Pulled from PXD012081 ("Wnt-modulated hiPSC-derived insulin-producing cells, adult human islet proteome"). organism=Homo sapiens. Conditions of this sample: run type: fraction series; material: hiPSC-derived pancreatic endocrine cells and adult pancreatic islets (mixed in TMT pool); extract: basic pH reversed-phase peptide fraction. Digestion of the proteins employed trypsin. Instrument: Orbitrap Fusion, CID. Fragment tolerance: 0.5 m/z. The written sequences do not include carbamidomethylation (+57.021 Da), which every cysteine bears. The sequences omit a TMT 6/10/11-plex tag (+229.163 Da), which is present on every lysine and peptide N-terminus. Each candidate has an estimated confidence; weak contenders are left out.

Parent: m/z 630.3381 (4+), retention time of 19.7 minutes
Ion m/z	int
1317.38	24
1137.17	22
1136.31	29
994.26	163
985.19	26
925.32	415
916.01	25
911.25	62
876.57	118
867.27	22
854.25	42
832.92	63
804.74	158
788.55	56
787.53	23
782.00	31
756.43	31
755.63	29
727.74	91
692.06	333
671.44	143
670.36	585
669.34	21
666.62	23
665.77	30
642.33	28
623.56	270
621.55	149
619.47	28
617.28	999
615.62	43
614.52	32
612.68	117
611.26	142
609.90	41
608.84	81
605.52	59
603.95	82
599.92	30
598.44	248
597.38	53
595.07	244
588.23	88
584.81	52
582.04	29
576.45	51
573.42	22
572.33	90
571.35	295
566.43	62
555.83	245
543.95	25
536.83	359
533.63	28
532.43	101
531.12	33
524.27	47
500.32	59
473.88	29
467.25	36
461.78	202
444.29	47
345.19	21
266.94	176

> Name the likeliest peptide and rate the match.
GAAAAVPSGPGAHGGGGGGGAQDKR (99%)

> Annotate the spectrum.
266.94  y2^2
461.78  y13^3
500.32  b4
532.43  y2
536.83  y16^3
555.83  y17^3
566.43  y10^2
571.35  b5
572.33  b5+i
595.07  y11^2
617.28  y19^3
623.56  y12^2
665.77  b14^2
670.36  b6
671.44  b6+i
692.06  y13^2
727.74  y14^2
804.74  y16^2
832.92  y17^2
876.57  y18^2
925.32  y19^2
994.26  b23^2